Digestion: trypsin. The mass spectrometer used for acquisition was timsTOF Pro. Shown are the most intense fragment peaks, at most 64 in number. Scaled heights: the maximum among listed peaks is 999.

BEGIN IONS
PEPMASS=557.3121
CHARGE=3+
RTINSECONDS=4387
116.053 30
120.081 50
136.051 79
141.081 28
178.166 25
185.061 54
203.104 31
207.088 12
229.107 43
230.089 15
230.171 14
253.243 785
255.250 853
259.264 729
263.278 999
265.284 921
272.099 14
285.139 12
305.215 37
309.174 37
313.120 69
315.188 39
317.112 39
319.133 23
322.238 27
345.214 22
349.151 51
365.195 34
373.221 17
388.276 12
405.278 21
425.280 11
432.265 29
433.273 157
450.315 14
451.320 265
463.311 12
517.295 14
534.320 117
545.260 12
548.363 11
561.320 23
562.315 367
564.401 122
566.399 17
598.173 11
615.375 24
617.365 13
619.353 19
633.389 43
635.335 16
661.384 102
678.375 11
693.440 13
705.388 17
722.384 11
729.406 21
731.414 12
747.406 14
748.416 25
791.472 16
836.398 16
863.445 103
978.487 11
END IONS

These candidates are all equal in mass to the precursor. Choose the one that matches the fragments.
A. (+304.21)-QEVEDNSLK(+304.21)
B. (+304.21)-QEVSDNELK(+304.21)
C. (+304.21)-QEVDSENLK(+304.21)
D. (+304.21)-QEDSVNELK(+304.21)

B
Matched b and y ions stand at 5 for A, 8 for B, 6 for C and 6 for D.

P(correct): 0.99
What each peak is: 562.315 is b2 | 451.320 is y1 | 433.273 is b1 | 564.401 is y2 | 534.320 is a2 | 863.445 is b5 | 661.384 is b3 | 633.389 is a3 | 305.215 is cleaved tag | 748.416 is b4 | 405.278 is a1 | 693.440 is y3